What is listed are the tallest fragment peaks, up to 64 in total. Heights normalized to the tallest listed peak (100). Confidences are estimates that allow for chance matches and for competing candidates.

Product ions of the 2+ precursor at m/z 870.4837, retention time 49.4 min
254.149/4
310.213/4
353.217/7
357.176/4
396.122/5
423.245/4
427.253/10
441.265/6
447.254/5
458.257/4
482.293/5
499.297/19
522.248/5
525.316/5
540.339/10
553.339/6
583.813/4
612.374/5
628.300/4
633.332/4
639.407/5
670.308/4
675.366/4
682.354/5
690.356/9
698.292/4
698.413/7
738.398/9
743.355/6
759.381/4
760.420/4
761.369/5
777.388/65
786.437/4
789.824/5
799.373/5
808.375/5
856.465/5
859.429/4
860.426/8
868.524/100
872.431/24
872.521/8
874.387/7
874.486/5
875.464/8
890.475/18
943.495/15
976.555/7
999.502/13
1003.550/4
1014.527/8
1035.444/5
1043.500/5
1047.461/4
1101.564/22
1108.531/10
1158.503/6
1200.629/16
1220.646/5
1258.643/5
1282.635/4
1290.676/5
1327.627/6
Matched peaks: 427.253 [b4], 499.297 [y5], 540.339 [b5], 639.407 [b6], 856.465 [y9], 943.495 [y10], 1014.527 [y11], 1101.564 [y12], 1200.629 [y13]
Match: VLVDIVSASANATPGLGR (90%)
Chemical formula: C75H130N22O25; Theoretical neutral mass: 1738.9577 Da; Mass error: -2.8 ppm; Intensity explained: 19%; Cleavages seen: 7 of 17; Precursor neutral mass: 1738.953 Da

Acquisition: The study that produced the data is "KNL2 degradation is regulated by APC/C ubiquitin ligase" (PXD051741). The sample was sourced from Arabidopsis thaliana. Experimental condition: extract: IgG bead affinity purification, in-gel tryptic digest. The peptides come from proteins digested with trypsin. Recorded on maXis.